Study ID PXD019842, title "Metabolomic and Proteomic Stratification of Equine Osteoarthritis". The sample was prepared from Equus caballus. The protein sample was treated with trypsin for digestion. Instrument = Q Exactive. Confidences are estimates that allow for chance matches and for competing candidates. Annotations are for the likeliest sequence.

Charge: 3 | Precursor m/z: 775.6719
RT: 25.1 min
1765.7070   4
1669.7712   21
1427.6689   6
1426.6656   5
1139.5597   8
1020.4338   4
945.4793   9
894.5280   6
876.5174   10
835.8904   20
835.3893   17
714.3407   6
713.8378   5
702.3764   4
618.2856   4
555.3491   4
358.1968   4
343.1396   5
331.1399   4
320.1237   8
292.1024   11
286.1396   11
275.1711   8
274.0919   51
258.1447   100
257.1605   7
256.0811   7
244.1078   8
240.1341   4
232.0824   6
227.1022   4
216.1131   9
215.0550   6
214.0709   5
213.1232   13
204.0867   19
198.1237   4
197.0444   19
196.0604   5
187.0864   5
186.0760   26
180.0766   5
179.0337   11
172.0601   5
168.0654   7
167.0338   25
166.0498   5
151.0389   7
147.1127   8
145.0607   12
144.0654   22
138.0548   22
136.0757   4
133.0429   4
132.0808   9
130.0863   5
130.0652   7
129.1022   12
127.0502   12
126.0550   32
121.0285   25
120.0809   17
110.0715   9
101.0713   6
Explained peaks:
147.11,y1 +K
275.17,y2 +Q
618.29,y5 +NND
1020.43,y17++
286.14,b2 +[Carbamidomethyl]-DI
129.10,y1-H2O
130.09,y1-NH3
257.16,y2-H2O
187.09,y3-NH3++
244.11,y4-NH3++
714.34,y6-NH3
145.06,a1
258.14,a2
320.12,internal FGD
101.07,imm(Q)
120.08,imm(F)
133.04,imm(C(cam))
Top hit: [Carbamidomethyl]-DIFGDAC[Carbamidomethyl]DNC[Carbamidomethyl]RNVLNNDQK (prob. 0.35); something else (prob. 0.65)